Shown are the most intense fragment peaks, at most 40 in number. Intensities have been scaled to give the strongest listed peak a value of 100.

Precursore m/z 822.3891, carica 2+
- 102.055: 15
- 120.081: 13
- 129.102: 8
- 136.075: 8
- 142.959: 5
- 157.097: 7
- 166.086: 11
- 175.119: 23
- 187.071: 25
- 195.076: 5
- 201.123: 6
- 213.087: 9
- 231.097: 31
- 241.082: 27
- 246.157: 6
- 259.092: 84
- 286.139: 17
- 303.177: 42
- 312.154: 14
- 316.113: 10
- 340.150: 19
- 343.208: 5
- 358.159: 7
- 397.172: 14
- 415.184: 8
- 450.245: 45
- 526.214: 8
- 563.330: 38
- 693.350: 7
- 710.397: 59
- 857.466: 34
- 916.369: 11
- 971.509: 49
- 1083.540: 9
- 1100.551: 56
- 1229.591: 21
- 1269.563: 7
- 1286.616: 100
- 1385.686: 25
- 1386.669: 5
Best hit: EEVGEENFFLFGAR
Reliability: 99%
Runners-up: none found
Modified residues: none; Calculated mass: 1642.7627 Da; Precursor error: +0.6 ppm; Matched intensity: 90%; Backbone bonds with an ion: 12 of 13; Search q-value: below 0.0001; Source protein: Alpha-1,4 glucan phosphorylase (AXG93_4145s1050, A0A176WM91); Residues: 815-828; Species: Marchantia polymorpha; Observed mass: 1642.764 Da
Fragment assignments: 102.055: a1 | 120.081: imm. F | 129.102: internal VG-CO | 157.097: internal VG | 175.119: y1 | 187.071: internal GE | 231.097: a2 | 241.082: b2-H2O | 246.157: y2 | 259.092: b2 | 286.139: internal EVG | 303.177: y3 | 316.113: internal GEE | 340.150: b3-H2O | 358.159: b3 | 397.172: b4-H2O | 415.184: b4 | 450.245: y4 | 526.214: b5-H2O | 563.330: y5 | 693.350: y12^2+ | 710.397: y6 | 857.466: y7 | 916.369: b8-H2O | 971.509: y8 | 1100.551: y9 | 1229.591: y10 | 1286.616: y11 | 1385.686: y12

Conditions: In terms of species, the sample is from Marchantia polymorpha. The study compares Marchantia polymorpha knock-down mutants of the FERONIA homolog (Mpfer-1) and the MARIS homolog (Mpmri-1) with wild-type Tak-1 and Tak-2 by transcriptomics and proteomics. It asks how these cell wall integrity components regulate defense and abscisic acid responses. Sample details: run type: fraction series; material: thallus with rhizoids; pooled conditions: Tak-1, Tak-2, Mpfer-1, Mpmri-1; extract: strong cation exchange fractionation; fraction: SCX fraction 8. The peptides result from digestion with trypsin. Instrument: Q Exactive Plus (fragmentation by HCD).